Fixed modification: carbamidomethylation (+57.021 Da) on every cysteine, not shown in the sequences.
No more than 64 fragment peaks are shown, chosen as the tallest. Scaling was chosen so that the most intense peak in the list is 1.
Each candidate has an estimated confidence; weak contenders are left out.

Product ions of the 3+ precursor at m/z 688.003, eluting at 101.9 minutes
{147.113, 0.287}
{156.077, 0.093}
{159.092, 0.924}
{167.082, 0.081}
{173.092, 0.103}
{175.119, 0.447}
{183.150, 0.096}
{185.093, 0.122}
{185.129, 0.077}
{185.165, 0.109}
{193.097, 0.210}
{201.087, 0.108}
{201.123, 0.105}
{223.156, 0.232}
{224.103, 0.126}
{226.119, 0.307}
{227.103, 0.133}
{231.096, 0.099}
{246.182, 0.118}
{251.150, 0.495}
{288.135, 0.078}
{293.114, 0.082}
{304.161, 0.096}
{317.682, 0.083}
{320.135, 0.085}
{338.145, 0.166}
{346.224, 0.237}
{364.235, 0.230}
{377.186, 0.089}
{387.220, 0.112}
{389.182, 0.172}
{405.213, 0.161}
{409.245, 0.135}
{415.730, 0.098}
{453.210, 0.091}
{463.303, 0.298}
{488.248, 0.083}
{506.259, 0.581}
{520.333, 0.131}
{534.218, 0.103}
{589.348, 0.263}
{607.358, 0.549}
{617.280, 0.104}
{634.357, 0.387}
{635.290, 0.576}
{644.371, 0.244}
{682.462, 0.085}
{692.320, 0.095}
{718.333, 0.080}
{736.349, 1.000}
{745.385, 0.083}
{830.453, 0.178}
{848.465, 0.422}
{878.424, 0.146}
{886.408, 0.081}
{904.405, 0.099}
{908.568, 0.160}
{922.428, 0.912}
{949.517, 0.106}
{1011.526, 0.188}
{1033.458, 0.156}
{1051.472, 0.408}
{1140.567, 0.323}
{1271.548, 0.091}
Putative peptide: HLLVGSPSGYEWTETTER
Probability: 0.99
Molecular formula: C91H136N24O31 | Theoretical neutral mass: 2060.9803 Da | Intensity explained: 65% | Bonds covered: 13 of 17 | Protein: ATP synthase subunit s-like protein (CELE_Y53G8AR.8, Q9N3G1) | Residues: 374-391 | Organism: Caenorhabditis elegans | Order taken from the database: H1-L2, G5-S6, P7-S8, T13-E14
Peak labels:
159.092 immonium W
167.082 int. SP-H2O
175.119 y1+
185.093 int. SP
223.156 a2+
231.096 int. TE
251.150 b2+
288.135 int. WT
293.114 int. YE
304.161 y2+
346.224 b3-H2O+
364.235 b3+
387.220 b8-H2O++
405.213 y3+
415.730 b9-H2O++
463.303 b4+
488.248 y4-H2O+
506.259 y4+
534.218 int. PSGYE
589.348 b6-H2O+
607.358 b6+
718.333 y6-H2O+
736.349 y6+
830.453 b9-H2O+
848.465 b9+
922.428 y7+
1011.526 b10+
1033.458 y8-H2O+
1051.472 y8+
1140.567 b11+
1271.548 y10+

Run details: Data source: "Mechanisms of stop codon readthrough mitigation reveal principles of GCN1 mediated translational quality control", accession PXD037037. The study covers Caenorhabditis elegans and Homo sapiens. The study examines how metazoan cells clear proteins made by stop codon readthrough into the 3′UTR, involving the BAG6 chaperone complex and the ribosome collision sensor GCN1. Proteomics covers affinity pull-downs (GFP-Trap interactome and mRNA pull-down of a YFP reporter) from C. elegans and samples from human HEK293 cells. Digestion: trypsin. Peptides were fragmented with HCD and the spectra were recorded on Q Exactive HF.